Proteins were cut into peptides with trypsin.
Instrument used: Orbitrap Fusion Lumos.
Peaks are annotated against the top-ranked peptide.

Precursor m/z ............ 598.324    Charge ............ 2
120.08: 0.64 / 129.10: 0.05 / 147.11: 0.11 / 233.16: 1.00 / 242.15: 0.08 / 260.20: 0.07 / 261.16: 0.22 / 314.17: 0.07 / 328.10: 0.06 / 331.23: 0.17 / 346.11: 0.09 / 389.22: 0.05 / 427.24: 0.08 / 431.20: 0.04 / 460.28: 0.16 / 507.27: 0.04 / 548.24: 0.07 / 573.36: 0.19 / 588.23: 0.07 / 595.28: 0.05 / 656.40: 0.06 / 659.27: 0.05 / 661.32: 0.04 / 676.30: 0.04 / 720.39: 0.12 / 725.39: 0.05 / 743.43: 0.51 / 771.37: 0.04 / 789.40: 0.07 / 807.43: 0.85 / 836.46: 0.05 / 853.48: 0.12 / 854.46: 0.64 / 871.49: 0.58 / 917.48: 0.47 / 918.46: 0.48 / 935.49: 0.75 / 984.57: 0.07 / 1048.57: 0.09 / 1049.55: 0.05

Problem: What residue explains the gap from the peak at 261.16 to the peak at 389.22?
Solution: A gap of 128.06 fits glutamine (Q), residue mass 128.06.

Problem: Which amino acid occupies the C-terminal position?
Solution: Lysine, written K.

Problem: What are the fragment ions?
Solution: 147.11 y(1), 260.20 y(2), 331.23 y(3), 460.28 y(4), 573.36 y(5), 720.39 y(6), 807.43 y(7), 935.49 y(8), 1048.57 y(9), 261.16 b(2), 389.22 b(3), 129.10 y(1)-H2O, 656.40 y(6)-CH4SO, 743.43 y(7)-CH4SO, 871.49 y(8)-CH4SO, 917.48 y(8)-H2O, 918.46 y(8)-NH3, 984.57 y(9)-CH4SO, 233.16 a(2), 242.15 int LQ, 314.17 int IEA, 120.08 immonium F

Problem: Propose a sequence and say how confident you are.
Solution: FLQSM(ox)IEALK - 0.99

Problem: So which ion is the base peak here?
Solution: Identity of m/z 233.16: a(2) - the first 2 residues (FL), charge 1+, minus CO.